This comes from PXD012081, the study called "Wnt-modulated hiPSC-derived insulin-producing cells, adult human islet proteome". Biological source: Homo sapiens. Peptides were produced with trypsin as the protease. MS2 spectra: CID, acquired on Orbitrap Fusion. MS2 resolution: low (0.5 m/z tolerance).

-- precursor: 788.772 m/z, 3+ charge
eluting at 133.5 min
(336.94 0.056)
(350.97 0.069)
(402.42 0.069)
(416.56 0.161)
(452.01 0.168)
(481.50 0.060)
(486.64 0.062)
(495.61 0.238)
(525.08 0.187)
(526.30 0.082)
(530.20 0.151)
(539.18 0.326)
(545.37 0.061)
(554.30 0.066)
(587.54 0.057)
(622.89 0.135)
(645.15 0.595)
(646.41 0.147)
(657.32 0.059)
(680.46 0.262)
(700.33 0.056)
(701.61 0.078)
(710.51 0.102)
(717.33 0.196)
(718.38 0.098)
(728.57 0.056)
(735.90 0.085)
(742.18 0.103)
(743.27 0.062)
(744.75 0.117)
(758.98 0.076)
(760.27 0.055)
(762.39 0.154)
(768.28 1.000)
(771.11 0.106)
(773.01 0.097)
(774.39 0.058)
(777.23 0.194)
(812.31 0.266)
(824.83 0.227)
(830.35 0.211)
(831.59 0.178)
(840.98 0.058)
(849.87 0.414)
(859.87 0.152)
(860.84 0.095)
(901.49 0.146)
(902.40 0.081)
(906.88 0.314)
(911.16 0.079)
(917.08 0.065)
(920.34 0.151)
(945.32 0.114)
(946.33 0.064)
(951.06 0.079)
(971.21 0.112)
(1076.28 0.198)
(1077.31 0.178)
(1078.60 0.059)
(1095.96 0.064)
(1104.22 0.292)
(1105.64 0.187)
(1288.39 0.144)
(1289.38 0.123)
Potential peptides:
1. [+229.1629]-K[+229.1629]IMASSPDMDLATVSALR [99%]
Modified residues: a TMT 6/10/11-plex tag on the N-terminus and a TMT 6/10/11-plex tag on K1
Formula: C96[13C]8H180N24[15N]2O31S2
Calculated monoisotopic mass: 2363.2958 Da
Intensity explained: 41%
Cleavages seen: 7 of 17
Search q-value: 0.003
Protein: Pyrroline-5-carboxylate reductase 1, mitochondrial (PYCR1, P32322)
Taxon: Homo sapiens
Specificity: one end was not made by the enzyme
Order not shown by the fragments: K1-M3, S5-M9, V14-R18
Labelled peaks: b3++ 416.56, b4++ 452.01, y10++ or b6++ 539.18, y5 545.37, y12++ or b8++ 645.15, y6 646.41, b9++ 710.51, y7 717.33, y7 13C 718.38, b10++ 768.28, y8-H2O 812.31, y8 830.35, b12++ 859.87, b13-H2O++ 901.49, y9 945.32, y9 13C 946.33, b14-H2O++ 951.06, y12 or b8 1288.39